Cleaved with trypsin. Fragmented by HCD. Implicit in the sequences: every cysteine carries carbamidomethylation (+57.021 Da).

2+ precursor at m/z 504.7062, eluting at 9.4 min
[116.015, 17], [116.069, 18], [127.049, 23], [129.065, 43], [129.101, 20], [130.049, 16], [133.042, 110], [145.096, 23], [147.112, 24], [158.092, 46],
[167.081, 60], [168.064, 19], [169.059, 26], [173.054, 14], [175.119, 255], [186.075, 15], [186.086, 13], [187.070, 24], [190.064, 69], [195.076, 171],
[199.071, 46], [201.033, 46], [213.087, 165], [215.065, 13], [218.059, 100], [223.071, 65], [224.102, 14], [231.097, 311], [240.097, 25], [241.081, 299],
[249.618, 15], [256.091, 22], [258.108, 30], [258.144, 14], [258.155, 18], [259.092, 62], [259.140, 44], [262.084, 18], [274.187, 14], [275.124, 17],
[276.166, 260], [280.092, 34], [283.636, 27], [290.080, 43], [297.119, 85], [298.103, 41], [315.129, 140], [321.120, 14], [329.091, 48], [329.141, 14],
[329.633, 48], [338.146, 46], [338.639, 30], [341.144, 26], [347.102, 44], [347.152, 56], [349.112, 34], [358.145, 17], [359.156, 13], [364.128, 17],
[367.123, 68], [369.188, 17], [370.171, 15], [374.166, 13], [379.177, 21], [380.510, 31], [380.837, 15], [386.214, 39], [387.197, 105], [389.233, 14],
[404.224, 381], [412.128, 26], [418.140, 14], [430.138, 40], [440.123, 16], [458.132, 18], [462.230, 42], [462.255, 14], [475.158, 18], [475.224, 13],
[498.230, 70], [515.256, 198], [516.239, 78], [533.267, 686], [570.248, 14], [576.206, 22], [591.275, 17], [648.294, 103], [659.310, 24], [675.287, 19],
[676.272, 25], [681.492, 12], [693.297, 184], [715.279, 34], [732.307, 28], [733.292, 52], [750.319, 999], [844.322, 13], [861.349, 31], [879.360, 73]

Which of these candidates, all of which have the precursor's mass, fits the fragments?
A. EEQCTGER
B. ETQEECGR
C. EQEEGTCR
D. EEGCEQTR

D, EEGCEQTR. Tally of matched b and y ions: 5 for A, 4 for B, 3 for C and 9 for D.

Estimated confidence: firm
Matched peaks: [(133.042, "imm(C(cam))"), (158.092, "y1-NH3"), (169.059, "int EG-H2O"), (175.119, "y1"), (187.070, "int EG"), (190.064, "int GC-CO"), (218.059, "int GC"), (231.097, "a2"), (240.097, "int EQ-H2O"), (241.081, "b2-H2O"), (258.108, "int EQ"), (258.155, "y2-H2O"), (259.092, "b2"), (259.140, "y2-NH3"), (262.084, "int CE-CO"), (276.166, "y2"), (290.080, "int CE"), (298.103, "b3-H2O"), (329.091, "int EGC-H2O"), (338.146, "y5-H2O++"), (338.639, "y5-NH3++"), (341.144, "int EQT-H2O"), (347.102, "int EGC"), (347.152, "y5++"), (359.156, "int EQT"), (386.214, "y3-H2O"), (387.197, "y3-NH3"), (404.224, "y3"), (418.140, "int CEQ"), (458.132, "b4-H2O"), (475.158, "int GCEQ"), (515.256, "y4-H2O"), (516.239, "y4-NH3"), (533.267, "y4"), (675.287, "y5-H2O"), (676.272, "y5-NH3"), (693.297, "y5"), (732.307, "y6-H2O"), (733.292, "y6-NH3"), (750.319, "y6"), (861.349, "y7-H2O"), (879.360, "y7")]